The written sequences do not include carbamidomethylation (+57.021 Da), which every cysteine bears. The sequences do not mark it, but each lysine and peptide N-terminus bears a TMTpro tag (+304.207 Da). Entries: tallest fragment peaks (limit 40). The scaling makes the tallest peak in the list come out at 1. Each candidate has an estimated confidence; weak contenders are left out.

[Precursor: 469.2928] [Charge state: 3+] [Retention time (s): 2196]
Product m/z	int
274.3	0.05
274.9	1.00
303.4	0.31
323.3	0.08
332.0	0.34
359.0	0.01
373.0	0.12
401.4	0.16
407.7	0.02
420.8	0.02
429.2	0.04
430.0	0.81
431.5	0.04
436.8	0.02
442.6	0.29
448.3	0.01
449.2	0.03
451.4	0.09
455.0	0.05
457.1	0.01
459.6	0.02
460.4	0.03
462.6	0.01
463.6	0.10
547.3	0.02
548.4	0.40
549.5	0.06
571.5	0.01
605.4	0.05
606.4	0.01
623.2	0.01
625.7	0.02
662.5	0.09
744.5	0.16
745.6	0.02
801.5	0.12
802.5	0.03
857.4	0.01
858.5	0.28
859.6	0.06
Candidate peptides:
1) ATAPVGGPK, probability 0.99
Modified residues: only the fixed ones
Theoretical neutral mass: 1404.8586 Da
Precursor mass error: -1.4 ppm
Intensity explained: 85%
Protein: Aurora kinase A (AURKA, O14965)
Location: 15-23
Taxon: Homo sapiens
Precursor neutral mass: 1404.857 Da
Order not fixed by the main ion series: A1-P4
Peak labels:
274.9	y2++ or b3++
303.4	y3++
323.3	b4++
332.0	y4++
373.0	b5++
401.4	b6++
430.0	y6++ or b7++
449.2	a2
451.4	y1
463.6	p-H2O+++
548.4	y2
549.5	y2 iso1
605.4	y3
606.4	y3 iso1
662.5	y4
744.5	b5
745.6	b5 iso1
801.5	b6
802.5	b6 iso1
858.5	y6 or b7

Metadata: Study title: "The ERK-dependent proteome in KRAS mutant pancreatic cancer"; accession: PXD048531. This one is from Homo sapiens. Sample details: material: cultured cells; health: pancreatic ductal adenocarcinoma (KRAS mutant); extract: total peptides (global proteome); multiplexed conditions: SCH772984 1 uM vs vehicle (DMSO), 1 h and 24 h; fraction: 8. Enzyme used for proteolysis: trypsin. Measured on Orbitrap Fusion Lumos (CID). Fragment m/z values are accurate only to about 0.5.